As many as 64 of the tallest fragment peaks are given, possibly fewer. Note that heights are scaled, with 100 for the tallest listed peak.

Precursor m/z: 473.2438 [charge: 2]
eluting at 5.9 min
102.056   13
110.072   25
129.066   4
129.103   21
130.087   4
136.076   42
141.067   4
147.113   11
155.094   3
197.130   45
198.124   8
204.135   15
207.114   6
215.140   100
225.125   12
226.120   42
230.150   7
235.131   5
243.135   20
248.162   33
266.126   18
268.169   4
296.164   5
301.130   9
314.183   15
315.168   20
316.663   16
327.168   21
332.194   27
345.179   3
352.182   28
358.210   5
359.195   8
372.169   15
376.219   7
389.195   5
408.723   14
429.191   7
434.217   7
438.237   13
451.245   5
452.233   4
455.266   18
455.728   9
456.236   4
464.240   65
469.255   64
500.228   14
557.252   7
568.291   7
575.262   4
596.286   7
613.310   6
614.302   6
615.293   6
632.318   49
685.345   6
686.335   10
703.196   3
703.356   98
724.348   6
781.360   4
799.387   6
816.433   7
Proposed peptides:
1) ELAYHQGK: firm, 99%
Calculated mass: 944.4716 Da
Intensity explained: 72%
Backbone bonds with an ion: 7 of 7
Neutral mass: 944.473 Da
Order not shown by the fragments: none
Explained peaks: a1 102.056 | Imm-H 110.072 | y1-H2O 129.103 | y1-NH3 130.087 | Imm-Y 136.076 | y1 147.113 | y2 204.135 | a2 215.140 | b2-H2O 225.125 | y4^2 235.131 | b2 243.135 | int. HQ 266.126 | b3-H2O 296.164 | int. YH 301.130 | y3-H2O 314.183 | y3-NH3 315.168 | y5^2 316.663 | y3 332.194 | y6^2 352.182 | int. AYH 372.169 | y7^2 408.723 | int. YHQ 429.191 | y4-H2O 451.245 | p-H2O^2 464.240 | y4 469.255 | int. AYHQ 500.228 | b5-H2O 596.286 | b5 614.302 | y5-NH3 615.293 | y5 632.318 | y6-NH3 686.335 | y6 703.356 | b6-H2O 724.348 | b7-H2O 781.360 | y7 816.433

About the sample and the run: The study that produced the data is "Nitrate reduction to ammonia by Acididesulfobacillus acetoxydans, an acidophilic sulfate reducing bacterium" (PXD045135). This one is from Acididesulfobacillus acetoxydans. The digesting enzyme was trypsin. The mass spectrometer used was Orbitrap Exploris 480, with HCD as the fragmentation method.